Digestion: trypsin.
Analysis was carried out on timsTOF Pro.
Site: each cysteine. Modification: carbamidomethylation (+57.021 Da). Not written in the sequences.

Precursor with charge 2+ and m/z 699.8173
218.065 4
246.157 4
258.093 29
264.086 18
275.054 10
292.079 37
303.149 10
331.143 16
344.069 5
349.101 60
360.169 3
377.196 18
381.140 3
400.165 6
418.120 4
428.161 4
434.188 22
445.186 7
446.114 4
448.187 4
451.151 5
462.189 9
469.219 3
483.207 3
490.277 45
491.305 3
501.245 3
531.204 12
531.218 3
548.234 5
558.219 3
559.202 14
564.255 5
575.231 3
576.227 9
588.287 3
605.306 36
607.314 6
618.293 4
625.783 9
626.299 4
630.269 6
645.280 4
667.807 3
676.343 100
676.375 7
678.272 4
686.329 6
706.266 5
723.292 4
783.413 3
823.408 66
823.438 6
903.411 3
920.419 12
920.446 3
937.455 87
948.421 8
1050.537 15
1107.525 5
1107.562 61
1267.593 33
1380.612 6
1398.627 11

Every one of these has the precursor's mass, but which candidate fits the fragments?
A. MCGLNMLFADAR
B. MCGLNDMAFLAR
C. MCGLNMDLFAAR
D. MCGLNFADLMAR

D, sequence MCGLNFADLMAR.

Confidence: 0.99
Identified fragments:
y6 676.343
y8 937.455
y7 823.408
y10 1107.562
b3 349.101
y4 490.277
b2 292.079
y5 605.306
y11 1267.593
a4 434.188
y3 377.196
a2 264.086
internal CGL 331.143
y9 1050.537
b5-NH3 559.202
y8-NH3 920.419
prec 1398.627
b5 576.227
y11-NH3++ 625.783
b4 462.189
internal CGLN 445.186
b6-NH3 706.266
a5 548.234
y2 246.157
b6 723.292
b5-H2O 558.219
y5-NH3 588.287
y3-NH3 360.169